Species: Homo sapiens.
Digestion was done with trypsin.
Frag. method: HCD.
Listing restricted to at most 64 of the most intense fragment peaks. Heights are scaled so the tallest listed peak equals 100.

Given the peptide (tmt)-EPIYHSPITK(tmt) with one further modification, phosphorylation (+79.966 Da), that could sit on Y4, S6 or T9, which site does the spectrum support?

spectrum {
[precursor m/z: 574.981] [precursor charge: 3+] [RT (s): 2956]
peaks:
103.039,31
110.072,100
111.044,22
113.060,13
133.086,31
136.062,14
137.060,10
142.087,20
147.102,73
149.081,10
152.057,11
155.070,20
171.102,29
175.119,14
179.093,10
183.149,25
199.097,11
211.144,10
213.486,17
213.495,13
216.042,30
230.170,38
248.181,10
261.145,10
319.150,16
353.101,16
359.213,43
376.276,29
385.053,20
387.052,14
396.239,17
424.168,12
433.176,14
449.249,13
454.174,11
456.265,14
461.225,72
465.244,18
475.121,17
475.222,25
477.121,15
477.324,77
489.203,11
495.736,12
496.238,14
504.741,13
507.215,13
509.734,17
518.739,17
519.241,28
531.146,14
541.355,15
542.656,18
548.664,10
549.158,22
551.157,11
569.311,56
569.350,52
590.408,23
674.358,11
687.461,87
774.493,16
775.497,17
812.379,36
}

The assignment to Y4 agrees with b5^2 at 475.222, y5 at 774.493 and b4 at 812.379, while the assignment to S6 does not. Looking at y2 at 477.324, y4 at 687.461 and b4 at 812.379, the match is with Y4, not with T9. The residue carrying it is Y4: (tmt)-EPIY(ph)HSPITK(tmt).

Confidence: confident
Fragment annotation: y1 376.28; y2 477.32; y3 590.41; y4 687.46; y5 774.49; b1 359.21; b2 456.27; b3 569.35; b4 812.38; b5^2 475.22; b6^2 518.74; b6-H2O^2 509.73; a3 541.36; internal-PI-CO 183.15; internal-PI 211.14; internal-PIY(ph) 454.17; immonium H 110.07; immonium Y(ph) 216.04; cleaved tag 230.17